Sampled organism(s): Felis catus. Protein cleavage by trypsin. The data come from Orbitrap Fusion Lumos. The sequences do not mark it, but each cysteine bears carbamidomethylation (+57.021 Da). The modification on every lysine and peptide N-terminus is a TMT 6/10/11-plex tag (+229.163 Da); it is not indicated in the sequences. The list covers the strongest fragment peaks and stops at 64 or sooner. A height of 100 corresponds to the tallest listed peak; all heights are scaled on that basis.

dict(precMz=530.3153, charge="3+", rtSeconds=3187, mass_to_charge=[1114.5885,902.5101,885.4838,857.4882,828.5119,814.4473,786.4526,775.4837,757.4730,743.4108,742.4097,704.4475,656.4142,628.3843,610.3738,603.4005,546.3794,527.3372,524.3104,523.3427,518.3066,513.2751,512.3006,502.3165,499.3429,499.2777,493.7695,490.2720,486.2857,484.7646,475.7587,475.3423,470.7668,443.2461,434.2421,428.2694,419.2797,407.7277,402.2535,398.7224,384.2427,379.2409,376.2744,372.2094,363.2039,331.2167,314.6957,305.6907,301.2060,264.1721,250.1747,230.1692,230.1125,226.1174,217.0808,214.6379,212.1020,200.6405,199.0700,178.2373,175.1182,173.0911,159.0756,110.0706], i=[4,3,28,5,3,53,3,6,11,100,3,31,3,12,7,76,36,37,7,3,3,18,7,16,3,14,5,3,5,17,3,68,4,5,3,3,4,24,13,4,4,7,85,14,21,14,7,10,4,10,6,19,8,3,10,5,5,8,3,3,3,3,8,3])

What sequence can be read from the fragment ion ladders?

The precursor at m/z 530.3153, charge 3+, has a neutral mass of 1587.924 Da.

y series, reading in from the C-terminus, initial value water plus a proton (19.018):
y1 376.2744: +357.2566 = K(+229.16)
y2 475.3423: +99.0679 = V
y3 546.3794: +71.0371 = A
y4 603.4005: +57.0211 = G
y5 704.4475: +101.0470 = T
y6 775.4837: +71.0362 = A
From the end of the y ladder to the whole peptide (MH+): 813.45 = a stretch that the mass alone does not identify

b ladder, starting at 1.007 for a proton, read from the N-terminus:
b1 331.2167: +330.2094 = T with the terminal +229.16
b2 428.2694: +97.0527 = P
b3 527.3372: +99.0678 = V
b4 628.3843: +101.0471 = T
b5 743.4108: +115.0265 = D
b6 814.4473: +71.0365 = A
b7 885.4838: +71.0365 = A
b 1114.5885: +229.1047 = perhaps Q + T (order unknown)
Last b ion to whole peptide (MH+, less water): 456.33 = perhaps K(+229.16) + V (order unknown)

The matching sequence is TPVTDAATGAVK, which has a calculated mass of 1587.924 Da.

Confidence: 0.99
Peak assignments: b5 (743.4108), y1 (376.2744), y4 (603.4005), y2 (475.3423), b6 (814.4473), b3 (527.3372), y3 (546.3794), y5 (704.4475), b7 (885.4838), tag ion (230.1692), b1 (331.2167), b4 (628.3843), y6-H2O (757.4730), int(TD) (217.0808), int(ATG) (230.1125), int(TG) (159.0756), b4-H2O (610.3738), precursor-H2O³⁺ (524.3104), y6-H2O²⁺ (379.2409), y6 (775.4837), int(ATG-H2O) (212.1020), a7 (857.4882), b10 (1114.5885), int(AT) (173.0911), int(TD-H2O) (199.0700), a3 (499.3429), b2 (428.2694), y7-H2O (828.5119), a6 (786.4526)